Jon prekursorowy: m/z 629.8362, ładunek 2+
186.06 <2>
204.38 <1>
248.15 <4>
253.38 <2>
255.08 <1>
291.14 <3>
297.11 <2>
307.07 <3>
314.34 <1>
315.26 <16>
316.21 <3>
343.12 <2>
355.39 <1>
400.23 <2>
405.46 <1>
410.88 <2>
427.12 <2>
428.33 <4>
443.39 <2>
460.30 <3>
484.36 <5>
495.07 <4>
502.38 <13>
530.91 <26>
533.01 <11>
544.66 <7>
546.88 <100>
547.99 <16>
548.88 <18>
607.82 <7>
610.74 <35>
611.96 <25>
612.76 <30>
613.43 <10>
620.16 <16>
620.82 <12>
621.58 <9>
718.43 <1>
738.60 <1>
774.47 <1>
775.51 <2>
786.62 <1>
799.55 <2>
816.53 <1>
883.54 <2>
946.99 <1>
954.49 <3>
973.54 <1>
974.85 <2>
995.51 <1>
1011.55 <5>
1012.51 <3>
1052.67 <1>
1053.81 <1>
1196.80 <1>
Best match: (+57.02)-AGEKVEKPDTK (speculative)
Labelled peaks: [(186.06, "b2"), (248.15, "y2"), (315.26, "b3"), (460.30, "y4"), (620.82, "precursor-H2O++"), (1011.55, "b9"), (1012.51, "b9 isotope")]

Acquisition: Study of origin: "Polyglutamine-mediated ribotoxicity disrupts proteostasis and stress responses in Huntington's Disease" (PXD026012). The study covers Homo sapiens and Mus musculus. The digest was prepared with trypsin. Fragment m/z values are accurate only to about 0.5.